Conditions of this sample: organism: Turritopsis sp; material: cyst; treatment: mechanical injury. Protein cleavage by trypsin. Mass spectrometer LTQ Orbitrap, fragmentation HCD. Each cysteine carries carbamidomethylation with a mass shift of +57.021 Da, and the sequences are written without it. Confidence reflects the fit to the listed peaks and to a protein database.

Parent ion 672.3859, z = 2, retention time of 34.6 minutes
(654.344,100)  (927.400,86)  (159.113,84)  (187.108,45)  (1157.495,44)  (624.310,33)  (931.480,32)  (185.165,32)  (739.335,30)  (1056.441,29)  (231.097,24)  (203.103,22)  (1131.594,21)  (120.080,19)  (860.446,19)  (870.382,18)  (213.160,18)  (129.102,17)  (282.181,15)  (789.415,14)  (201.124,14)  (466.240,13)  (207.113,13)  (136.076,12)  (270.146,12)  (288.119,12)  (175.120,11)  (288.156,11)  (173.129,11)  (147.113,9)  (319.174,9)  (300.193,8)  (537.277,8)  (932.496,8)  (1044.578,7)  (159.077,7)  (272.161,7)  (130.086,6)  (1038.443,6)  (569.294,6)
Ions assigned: 147.113 = y1; 789.415 = y7; 860.446 = y8; 931.480 = y9; 466.240 = y9 2+; 1044.578 = y10; 1131.594 = y11; 213.160 = b2; 300.193 = b3; 129.102 = y1-H2O; 130.086 = y1-NH3; 282.181 = b3-H2O; 185.165 = a2; 272.161 = internal SIA
Best hit: VLSIAASQENAIK (prob. 0.99)
Formula: C58H102N16O20
Calculated mass: 1342.7456 Da
Intensity explained: 24%
Neutral mass: 1342.757 Da
Order not shown by the fragments: V1-L2, S7-I12